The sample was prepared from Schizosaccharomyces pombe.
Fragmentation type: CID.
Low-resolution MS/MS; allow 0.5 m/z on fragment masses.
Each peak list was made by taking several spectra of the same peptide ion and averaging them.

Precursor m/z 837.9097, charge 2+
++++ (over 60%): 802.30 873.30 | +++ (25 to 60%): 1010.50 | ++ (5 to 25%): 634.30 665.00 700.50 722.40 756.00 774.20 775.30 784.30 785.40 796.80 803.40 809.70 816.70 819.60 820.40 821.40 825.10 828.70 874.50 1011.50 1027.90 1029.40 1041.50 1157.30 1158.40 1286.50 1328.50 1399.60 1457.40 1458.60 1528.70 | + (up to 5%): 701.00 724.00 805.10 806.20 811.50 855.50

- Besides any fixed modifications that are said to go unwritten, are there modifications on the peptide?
  No reportable modification.

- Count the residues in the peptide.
  Its length is 15 residues.

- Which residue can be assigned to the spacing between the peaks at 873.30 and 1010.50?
  With a residue mass of 137.06, histidine (H) matches the gap of 137.20.

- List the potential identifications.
  FQLEFHAPASAEEAK
Probability: 99%

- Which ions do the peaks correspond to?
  {"y6": 634.30, "y13 2+": 700.50, "b6-H2O or y8-H2O": 784.30, "y8 or b6": 802.30, "precursor-H2O 2+": 828.70, "y9": 873.30, "y10": 1010.50, "y10 iso1": 1011.50, "b9": 1041.50, "y11": 1157.30, "y11 iso1": 1158.40, "y12": 1286.50, "b12": 1328.50, "y13": 1399.60, "b14": 1528.70}

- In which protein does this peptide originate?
  Threonine--tRNA ligase, cytoplasmic (ths1, P87144), residues 540 to 554.